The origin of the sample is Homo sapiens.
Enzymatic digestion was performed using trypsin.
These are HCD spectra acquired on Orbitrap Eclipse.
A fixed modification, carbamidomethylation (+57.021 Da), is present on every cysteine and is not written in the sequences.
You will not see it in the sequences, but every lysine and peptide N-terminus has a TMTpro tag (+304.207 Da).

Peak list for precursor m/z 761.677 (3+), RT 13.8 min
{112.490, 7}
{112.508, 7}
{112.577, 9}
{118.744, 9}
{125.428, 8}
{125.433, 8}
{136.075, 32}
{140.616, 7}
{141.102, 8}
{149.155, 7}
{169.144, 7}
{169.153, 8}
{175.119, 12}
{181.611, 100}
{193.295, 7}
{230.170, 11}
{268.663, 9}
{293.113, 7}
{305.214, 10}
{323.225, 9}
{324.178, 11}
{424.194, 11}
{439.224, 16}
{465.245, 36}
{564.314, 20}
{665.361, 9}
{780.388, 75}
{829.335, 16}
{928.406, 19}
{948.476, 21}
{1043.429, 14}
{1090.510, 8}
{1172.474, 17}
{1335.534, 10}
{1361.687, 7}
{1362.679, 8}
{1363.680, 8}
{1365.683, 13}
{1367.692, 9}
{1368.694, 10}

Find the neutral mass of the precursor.
The value is 2282.009 Da, the product of (m/z − 1.00728) and 3.

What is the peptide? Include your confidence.
CVTDPAYEDVNNCHER - high, 99%

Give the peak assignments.
- Y immonium, 136.075
- y(1), 175.119
- internal-YE, 293.113
- intact tag, 305.214
- y(3)-NH3, 424.194
- b(1), 465.245
- b(2), 564.314
- b(3), 665.361
- b(4), 780.388
- y(6), 829.335
- y(7), 928.406
- b(6), 948.476
- y(8), 1043.429
- y(9), 1172.474
- y(10), 1335.534

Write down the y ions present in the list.
y1, y6, y7, y8, y9 and y10.

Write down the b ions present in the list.
b1, b2, b3, b4 and b6.

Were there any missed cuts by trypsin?
Zero missed sites.

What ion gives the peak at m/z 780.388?
m/z 780.388, ion b(4), the first 4 residues (CVTD), charge 1+.